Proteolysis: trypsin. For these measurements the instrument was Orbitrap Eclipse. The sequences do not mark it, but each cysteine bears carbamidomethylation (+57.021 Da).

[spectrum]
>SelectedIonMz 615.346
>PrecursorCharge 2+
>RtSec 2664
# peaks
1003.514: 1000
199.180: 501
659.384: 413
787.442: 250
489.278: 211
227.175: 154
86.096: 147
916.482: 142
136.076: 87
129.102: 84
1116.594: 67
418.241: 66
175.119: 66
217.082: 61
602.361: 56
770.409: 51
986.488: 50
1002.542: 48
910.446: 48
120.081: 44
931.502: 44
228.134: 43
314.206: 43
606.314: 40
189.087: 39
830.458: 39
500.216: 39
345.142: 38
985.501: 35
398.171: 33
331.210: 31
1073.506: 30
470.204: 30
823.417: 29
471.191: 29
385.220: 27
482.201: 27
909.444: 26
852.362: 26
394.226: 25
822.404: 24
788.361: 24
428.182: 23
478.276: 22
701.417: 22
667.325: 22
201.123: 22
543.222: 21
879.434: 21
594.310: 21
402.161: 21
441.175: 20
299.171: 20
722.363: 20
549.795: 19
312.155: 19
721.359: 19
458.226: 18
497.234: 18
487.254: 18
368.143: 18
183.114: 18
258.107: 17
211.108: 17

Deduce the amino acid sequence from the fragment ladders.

Given a precursor m/z of 615.346 and a charge of 2+, the neutral mass equals 1228.677 Da.

y ladder, read from the C-terminal end, beginning with water plus a proton (19.018):
y1 175.119: +156.101 = R
y? 331.210: +156.091 = a gap, perhaps R, or G + V
y? 418.241: +87.031 = S
y? 489.278: +71.037 = A
y? 602.361: +113.083 = L/I
y? 659.384: +57.023 = G
y? 787.442: +128.058 = Q
y? 916.482: +129.040 = E
y? 1003.514: +87.032 = S
y? 1116.594: +113.080 = L/I
Intact peptide (MH+) less the final y ion: 113.09 = L/I

Series: b; read from: N-terminus; start: a proton (1.007):
b2 227.175: +226.168 = tentatively L/I + L/I
b3 314.206: +87.031 = S

Together the steps give LLSEQGLAS<gap 156.091>R, with each open stretch written as its mass. Each L may be isoleucine.

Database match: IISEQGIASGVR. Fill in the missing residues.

156.091 = GV (calculated 156.090)
The peptide's calculated mass is 1228.678 Da.

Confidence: confident, 99%
Annotated peaks:
175.12 → y1+
331.21 → y3+
418.24 → y4+
489.28 → y5+
602.36 → y6+
659.38 → y7+
787.44 → y8+
394.23 → y8++
916.48 → y9+
1003.51 → y10+
1116.59 → y11+
227.18 → b2+
314.21 → b3+
770.41 → y8-NH3+
385.22 → y8-H2O++
985.50 → y10-H2O+
986.49 → y10-NH3+
549.80 → y11-H2O++
199.18 → a2+
183.11 → internal IS-H2O
189.09 → internal SE-CO
201.12 → internal IS
217.08 → internal SE
258.11 → internal EQ
345.14 → internal SEQ
402.16 → internal SEQG
458.23 → internal ISEQ
86.10 → imm(L/I)
Likely co-fragmented peptide: LNATEENLVVK (2+, m/z 615.34): b2+ 228.13, b3+ 299.17, y6+ 701.42, y7+ 830.46, y9+ 1002.54